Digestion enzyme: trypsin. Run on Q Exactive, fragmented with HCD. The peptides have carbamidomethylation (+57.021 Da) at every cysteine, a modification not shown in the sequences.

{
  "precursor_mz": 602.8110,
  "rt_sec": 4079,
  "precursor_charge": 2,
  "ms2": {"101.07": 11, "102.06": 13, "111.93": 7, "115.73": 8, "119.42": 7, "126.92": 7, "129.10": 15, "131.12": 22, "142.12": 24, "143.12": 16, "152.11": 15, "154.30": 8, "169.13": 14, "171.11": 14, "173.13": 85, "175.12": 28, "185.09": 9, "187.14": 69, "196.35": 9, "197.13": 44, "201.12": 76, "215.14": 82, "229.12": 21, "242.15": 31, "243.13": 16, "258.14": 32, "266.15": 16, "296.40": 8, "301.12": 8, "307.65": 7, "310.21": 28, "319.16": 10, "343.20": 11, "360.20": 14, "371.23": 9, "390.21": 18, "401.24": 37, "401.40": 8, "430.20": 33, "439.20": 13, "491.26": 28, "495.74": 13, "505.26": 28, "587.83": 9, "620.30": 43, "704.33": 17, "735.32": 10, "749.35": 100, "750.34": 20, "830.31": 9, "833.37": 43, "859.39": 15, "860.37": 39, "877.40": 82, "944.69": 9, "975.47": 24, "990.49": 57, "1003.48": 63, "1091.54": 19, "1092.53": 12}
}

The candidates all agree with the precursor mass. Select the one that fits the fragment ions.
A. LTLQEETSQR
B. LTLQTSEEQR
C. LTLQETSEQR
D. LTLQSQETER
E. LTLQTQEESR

A, that is, LTLQEETSQR. The number of matched b and y ions is 11 for A, 8 for B, 9 for C, 8 for D and 8 for E.

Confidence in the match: very high
Peak annotations:
175.12,y1
390.21,y3
491.26,y4
620.30,y5
749.35,y6
877.40,y7
439.20,y7(2+)
990.49,y8
495.74,y8(2+)
1091.54,y9
215.14,b2
859.39,y7-H2O
860.37,y7-NH3
430.20,y7-H2O(2+)
197.13,b2-H2O
310.21,b3-H2O
187.14,a2
242.15,int. LQ
343.20,int. TLQ
101.07,imm. Q
102.06,imm. E